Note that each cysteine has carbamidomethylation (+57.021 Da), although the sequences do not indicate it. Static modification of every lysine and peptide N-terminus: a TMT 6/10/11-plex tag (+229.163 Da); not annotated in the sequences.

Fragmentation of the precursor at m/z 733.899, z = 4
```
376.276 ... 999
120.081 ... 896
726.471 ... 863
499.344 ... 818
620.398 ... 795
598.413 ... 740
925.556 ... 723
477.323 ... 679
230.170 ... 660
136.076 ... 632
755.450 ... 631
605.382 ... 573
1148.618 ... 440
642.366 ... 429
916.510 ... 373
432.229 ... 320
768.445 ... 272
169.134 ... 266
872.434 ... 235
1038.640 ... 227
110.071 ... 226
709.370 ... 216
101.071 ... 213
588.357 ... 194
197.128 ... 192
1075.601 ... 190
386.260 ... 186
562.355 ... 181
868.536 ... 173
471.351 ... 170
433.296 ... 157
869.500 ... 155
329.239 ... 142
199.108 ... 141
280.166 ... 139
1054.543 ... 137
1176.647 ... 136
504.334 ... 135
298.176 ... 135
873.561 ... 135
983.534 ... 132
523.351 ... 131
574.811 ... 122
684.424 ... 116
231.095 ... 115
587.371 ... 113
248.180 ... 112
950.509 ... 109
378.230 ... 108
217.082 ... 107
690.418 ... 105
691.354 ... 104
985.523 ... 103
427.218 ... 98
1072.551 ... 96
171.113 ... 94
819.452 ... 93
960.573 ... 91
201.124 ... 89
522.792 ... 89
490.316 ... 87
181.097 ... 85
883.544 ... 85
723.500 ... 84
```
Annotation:
* 101.071 = imm Q
* 120.081 = imm F
* 136.076 = imm Y
* 169.134 = internal PV-CO
* 171.113 = internal GL
* 181.097 = internal TP-H2O
* 197.128 = internal PV
* 199.108 = internal TP
* 201.124 = internal VT
* 217.082 = internal DT
* 230.170 = cleaved tag
* 280.166 = internal TPV-H2O
* 298.176 = internal TPV
* 329.239 = b1
* 376.276 = y1
* 386.260 = b2
* 427.218 = internal PVTE
* 471.351 = a3
* 477.323 = y2
* 499.344 = b3
* 587.371 = y3-H2O
* 588.357 = y3-NH3
* 598.413 = b4
* 605.382 = y3
* 726.471 = b5
* 768.445 = y4
* 869.500 = y5
* 960.573 = b7
* 983.534 = y6
* 1075.601 = b8
* 1176.647 = b9
Peptide: VGLVQFSDTPVTEFSLNTYQTK, very high, 99%
Modifications: only the fixed ones | Molecular formula: C128[13C]8H212N28[15N]2O41 | Intensity explained: 59%

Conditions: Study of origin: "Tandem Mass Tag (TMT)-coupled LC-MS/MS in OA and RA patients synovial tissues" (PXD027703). The origin of the sample is Homo sapiens. Sample details: run type: fraction series; material: synovial tissue; mixed groups: rheumatoid arthritis pools and osteoarthritis pools; extract: high pH reversed-phase peptide fraction. Protease used: trypsin. Note that the data were acquired on Q Exactive with HCD fragmentation.